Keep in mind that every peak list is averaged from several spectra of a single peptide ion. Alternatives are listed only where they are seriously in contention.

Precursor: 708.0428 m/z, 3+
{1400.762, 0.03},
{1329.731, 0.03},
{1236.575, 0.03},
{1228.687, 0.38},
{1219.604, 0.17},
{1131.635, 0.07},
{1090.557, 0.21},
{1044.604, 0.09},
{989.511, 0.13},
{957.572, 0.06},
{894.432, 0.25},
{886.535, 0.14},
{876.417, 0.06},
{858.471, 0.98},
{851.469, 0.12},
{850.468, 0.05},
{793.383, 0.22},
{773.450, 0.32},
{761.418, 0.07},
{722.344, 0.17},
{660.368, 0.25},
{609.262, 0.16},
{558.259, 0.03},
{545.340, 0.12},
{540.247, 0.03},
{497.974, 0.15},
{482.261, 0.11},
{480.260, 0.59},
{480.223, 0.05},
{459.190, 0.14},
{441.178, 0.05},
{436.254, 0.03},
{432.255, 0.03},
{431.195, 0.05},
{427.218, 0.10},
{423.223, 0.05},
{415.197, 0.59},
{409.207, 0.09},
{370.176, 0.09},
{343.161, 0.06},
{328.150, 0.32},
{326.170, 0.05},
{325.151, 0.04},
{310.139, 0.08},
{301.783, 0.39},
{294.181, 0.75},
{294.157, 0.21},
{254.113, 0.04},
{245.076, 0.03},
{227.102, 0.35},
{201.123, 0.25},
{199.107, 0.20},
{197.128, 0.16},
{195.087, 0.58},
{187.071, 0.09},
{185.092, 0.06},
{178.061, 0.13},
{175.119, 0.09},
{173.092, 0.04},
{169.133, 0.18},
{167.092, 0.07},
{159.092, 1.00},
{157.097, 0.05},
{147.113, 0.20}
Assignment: GHVADELATPSSAILDIERK, 99%
Calculated mass: 2121.1066 Da; Explained intensity: 30%; Backbone bonds with an ion: 16 of 19; Protein's organism: Escherichia coli
Fragment matches: {"147.113": "y1", "167.092": "a2", "195.087": "b2", "294.157": "b3", "343.161": "int(PSSA)", "432.255": "y3", "480.223": "b5", "545.340": "y4", "609.262": "b6", "660.368": "y5", "722.344": "b7", "773.450": "y6", "793.383": "b8", "876.417": "b9-18", "886.535": "y7", "894.432": "b9", "957.572": "y8", "1044.604": "y9", "1131.635": "y10", "1228.687": "y11", "1236.575": "b13", "1329.731": "y12", "1400.762": "y13"}

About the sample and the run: The sample material stems from Escherichia coli. How were the ions fragmented? By HCD.